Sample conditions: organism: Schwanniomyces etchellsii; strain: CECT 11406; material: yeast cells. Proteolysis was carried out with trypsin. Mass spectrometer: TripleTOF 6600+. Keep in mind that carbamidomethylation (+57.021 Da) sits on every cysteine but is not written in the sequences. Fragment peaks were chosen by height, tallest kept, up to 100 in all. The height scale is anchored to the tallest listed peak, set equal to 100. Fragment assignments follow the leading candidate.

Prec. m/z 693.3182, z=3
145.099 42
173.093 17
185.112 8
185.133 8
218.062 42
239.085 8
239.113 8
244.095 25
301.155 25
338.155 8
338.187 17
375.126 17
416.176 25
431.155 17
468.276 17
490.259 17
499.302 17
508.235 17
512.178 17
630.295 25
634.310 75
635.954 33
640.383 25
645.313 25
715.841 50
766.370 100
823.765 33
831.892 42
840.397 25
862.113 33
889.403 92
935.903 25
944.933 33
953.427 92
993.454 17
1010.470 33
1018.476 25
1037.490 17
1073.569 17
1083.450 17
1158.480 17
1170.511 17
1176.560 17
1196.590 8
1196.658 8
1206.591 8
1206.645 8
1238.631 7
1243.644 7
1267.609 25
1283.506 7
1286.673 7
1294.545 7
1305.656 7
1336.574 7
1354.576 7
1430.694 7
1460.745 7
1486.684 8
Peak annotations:
766.370 y13++
889.403 y15++
953.427 y16++
634.310 y11++
715.841 y12++
145.099 a2
831.892 y14++
635.954 y16+++
944.933 y16-NH3++
1010.470 y8
244.095 int(QD)
301.155 b3
416.176 b4
645.313 y5
1267.609 y11
173.093 b2
993.454 y8-NH3
1430.694 y12
Possible sequences:
1) TAQDMTYGTVDHLHGFER - 90%
Molecular formula: C89H132N26O30S
Precursor error: +0.2 ppm
Matched intensity: 55%
Bonds covered: 8 of 17
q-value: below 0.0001